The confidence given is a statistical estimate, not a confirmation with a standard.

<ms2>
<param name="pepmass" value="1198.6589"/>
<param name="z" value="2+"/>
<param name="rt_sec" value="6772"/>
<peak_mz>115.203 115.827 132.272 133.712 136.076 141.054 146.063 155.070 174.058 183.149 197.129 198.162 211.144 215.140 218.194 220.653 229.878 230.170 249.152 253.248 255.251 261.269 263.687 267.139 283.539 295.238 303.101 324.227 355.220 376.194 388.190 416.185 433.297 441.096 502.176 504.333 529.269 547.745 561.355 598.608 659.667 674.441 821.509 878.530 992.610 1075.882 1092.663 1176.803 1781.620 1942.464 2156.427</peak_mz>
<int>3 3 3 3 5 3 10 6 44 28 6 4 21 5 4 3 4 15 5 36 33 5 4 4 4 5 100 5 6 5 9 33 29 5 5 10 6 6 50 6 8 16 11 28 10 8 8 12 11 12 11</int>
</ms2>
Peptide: [+42.0106]-MEILPILSDSYTLGFIGAGK[+229.1629] [firm]
Mods: acetylation on the N-terminus and a TMT 6/10/11-plex tag on K20
Precursor mass error: +5.0 ppm
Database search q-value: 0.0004
Precursor neutral mass: 2395.303 Da
Order not fixed by the main ion series: P5-Y11, T12-L13, G19-K20
Peak identities:
  433.297 y2 +GK[+229.1629]
  504.333 y3 +A
  561.355 y4 +G
  674.441 y5 +I
  821.509 y6 +F
  878.530 y7 +G
  1092.663 y9 +TL
  174.058 b1 +[+42.0106]-M
  303.101 b2 +E
  416.185 b3 +I
  529.269 b4 +L
  146.063 a1
  388.190 a3
  183.149 internal LP-CO
  197.129 internal TL-H2O
  211.144 internal LP
  215.140 internal TL
  324.227 internal ILP
  136.076 immonium Y
  230.170 cleaved tag

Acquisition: Organism of origin: Lathyrus oleraceus subsp. oleraceus. Yellow pea seeds were treated with radio frequency processing and the protein isolate was analysed by TMT-labelled global proteomics. Runs are fractions of two TMT plexes; the mixed conditions are labelled within each run. Sample conditions: material: seed protein isolate. The sample was digested using trypsin. Instrument = Q Exactive.